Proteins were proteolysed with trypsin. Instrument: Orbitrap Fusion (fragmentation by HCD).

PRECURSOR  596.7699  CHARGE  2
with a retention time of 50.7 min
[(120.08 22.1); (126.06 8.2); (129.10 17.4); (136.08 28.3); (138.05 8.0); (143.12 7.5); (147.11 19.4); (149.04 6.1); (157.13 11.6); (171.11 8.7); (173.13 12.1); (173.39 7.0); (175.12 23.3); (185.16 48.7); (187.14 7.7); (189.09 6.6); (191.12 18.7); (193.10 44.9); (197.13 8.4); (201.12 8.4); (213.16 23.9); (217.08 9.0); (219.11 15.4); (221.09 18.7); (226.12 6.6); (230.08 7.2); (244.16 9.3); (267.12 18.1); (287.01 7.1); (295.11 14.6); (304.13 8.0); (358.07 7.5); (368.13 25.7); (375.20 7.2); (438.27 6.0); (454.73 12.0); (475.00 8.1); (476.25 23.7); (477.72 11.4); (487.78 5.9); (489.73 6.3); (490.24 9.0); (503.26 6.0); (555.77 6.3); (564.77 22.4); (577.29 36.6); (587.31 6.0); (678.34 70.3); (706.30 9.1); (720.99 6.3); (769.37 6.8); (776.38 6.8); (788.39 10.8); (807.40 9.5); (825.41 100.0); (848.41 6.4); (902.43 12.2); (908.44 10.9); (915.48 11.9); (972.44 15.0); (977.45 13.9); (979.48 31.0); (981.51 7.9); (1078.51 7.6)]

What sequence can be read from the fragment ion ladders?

In neutral form, the 2+ precursor at m/z 596.7699 has a mass of 1191.525 Da.

From a start of water plus a proton (19.018), the y ions read from the C-terminal end:
y1 175.12: +156.10 = R
y3 375.20: +200.08 = a gap that could be A + E
y4 476.25: +101.05 = T
y5 577.29: +101.04 = T
y6 678.34: +101.05 = T
y7 825.41: +147.07 = F
y8 972.44: +147.03 = M(+15.99)
Between the last y ion and the whole peptide (MH+): 220.09 = a gap that could be G + Y

Reading from the N-terminal end, the b series starts at a proton (1.007):
b2 221.09: +220.08 = a gap that could be G + Y
b3 368.13: +147.04 = M(+15.99)

From these steps alone: (220.08 Da)M[Oxidation]FTTT(200.08 Da)R.

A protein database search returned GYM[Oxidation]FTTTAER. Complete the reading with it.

220.08 Da is GY, whose residues add up to 220.085.
200.08 Da is AE, whose residues add up to 200.080.
Whole peptide: calculated 1191.523 Da, measured 1191.525.

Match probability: 99%
Ion assignments: 120.08 immonium F; 136.08 immonium Y; 175.12 y1; 193.10 a2; 221.09 b2; 267.12 int M[Oxidation]F-CO; 295.11 int M[Oxidation]F; 304.13 b3-CH4SO; 368.13 b3; 375.20 y3; 476.25 y4; 477.72 y8-H2O++; 564.77 prec-CH4SO++; 577.29 y5; 678.34 y6; 807.40 y7-H2O; 825.41 y7; 908.44 y8-CH4SO; 972.44 y8